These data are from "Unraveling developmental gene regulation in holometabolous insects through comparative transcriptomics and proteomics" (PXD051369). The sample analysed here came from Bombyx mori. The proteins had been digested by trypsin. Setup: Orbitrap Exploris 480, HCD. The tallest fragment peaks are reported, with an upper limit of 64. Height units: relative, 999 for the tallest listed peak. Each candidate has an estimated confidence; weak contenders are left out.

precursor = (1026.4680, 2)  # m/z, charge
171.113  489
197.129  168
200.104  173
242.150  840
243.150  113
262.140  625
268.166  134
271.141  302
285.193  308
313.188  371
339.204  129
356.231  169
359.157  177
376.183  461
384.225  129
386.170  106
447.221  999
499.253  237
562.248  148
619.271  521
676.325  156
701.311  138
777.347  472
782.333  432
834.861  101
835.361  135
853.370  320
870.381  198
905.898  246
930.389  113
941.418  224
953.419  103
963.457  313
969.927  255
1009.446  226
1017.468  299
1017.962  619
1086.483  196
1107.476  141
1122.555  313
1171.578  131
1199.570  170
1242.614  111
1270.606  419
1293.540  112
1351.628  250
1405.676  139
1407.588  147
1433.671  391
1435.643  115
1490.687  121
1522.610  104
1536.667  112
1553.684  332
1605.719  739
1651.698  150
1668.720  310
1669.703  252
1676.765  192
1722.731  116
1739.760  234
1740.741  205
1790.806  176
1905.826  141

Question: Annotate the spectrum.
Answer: {"y2": 262.14, "y3": 376.18, "y4": 447.22, "y5": 562.25, "y6": 619.27, "y7": 782.33, "y8": 853.37, "y10": 1122.56, "y12": 1351.63, "y14": 1553.68, "y14^2": 777.35, "y15": 1668.72, "y15^2": 834.86, "y16": 1739.76, "y16^2": 870.38, "y17^2": 905.90, "y18^2": 941.42, "y19^2": 969.93, "b2": 171.11, "b3": 242.15, "b4": 313.19, "b5": 384.23, "b6": 499.25, "b8": 701.31, "b10": 930.39, "b11": 1086.48, "b12": 1199.57, "b13": 1270.61, "b14": 1433.67, "b15": 1490.69, "b16": 1605.72, "b17": 1676.77, "b18": 1790.81, "b19": 1905.83, "b19^2": 953.42, "y3-17": 359.16, "y8-18": 835.36, "y14-17": 1536.67, "y15-17": 1651.70, "y16-17": 1722.73, "a4": 285.19, "a5": 356.23, "a12": 1171.58, "a13": 1242.61, "a14": 1405.68, "prec-18^2": 1017.47, "prec-17^2": 1017.96, "GAA internal": 200.10, "GAAA internal": 271.14}

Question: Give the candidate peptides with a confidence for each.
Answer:
  LGAAADSDNDRIAYGDANDK | very strong

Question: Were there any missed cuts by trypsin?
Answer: Missed sites: 1, after R11.